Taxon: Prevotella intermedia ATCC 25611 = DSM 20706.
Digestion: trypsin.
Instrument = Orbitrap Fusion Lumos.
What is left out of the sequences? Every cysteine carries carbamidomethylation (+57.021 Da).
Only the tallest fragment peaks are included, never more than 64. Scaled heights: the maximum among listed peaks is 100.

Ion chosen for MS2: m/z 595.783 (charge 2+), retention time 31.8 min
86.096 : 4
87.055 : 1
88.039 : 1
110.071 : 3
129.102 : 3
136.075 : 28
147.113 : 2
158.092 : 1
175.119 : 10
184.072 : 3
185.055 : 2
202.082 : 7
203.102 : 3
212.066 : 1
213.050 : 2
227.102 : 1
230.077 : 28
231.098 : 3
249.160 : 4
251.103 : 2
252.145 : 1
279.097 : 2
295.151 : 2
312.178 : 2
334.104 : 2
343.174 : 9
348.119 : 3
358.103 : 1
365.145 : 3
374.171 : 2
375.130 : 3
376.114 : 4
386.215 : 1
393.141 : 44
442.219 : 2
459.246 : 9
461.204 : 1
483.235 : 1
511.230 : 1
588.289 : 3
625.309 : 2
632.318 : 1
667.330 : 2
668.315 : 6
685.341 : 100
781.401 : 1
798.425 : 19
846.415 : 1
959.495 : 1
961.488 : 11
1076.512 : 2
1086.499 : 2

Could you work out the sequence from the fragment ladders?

Neutral precursor mass: 1189.551 Da, from m/z 595.783 at charge 2+.

y series | from C-terminus | start H2O + H+ (19.018):
y1 175.119: +156.101 = R
y2 312.178: +137.059 = H
y3 459.246: +147.068 = F
y4 588.289: +129.043 = E
y5 685.341: +97.052 = P
y6 798.425: +113.084 = L/I
y7 961.488: +163.063 = Y
y8 1076.512: +115.024 = D
What is left from the last y ion to MH+: 114.05 = N

Stepping through the b ions from the N-terminus, beginning from a proton (1.007):
b2 230.077: +229.070 = maybe D + N; order not shown
b3 393.141: +163.064 = Y

The matched sequence, NDYLPEFHR, has a theoretical mass of 1189.552 Da. Note that the steps do not separate L from I.

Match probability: 99%
Labelled peaks: imm(L/I) 86.096, a1 87.055, imm(D) 88.039, imm(H) 110.071, imm(Y) 136.075, y1-NH3 158.092, y1 175.119, a2 202.082, b2-H2O 212.066, b2-NH3 213.050, int. PE 227.102, b2 230.077, int. DY-CO 251.103, int. DY 279.097, y2-NH3 295.151, y2 312.178, y5^2 343.174, a3 365.145, int. PEF 374.171, b3-H2O 375.130, b3-NH3 376.114, b3 393.141, y3-NH3 442.219, y3 459.246, int. PEFH 511.230, y4 588.289, y5-H2O 667.330, y5-NH3 668.315, y5 685.341, y6-NH3 781.401, y6 798.425, y7 961.488, y8 1076.512
Likely co-fragmented peptide: TELDVM(ox)VGPGR (2+), giving b2 231.098, y4 386.215, y6 632.318, y8 846.415, y9 959.495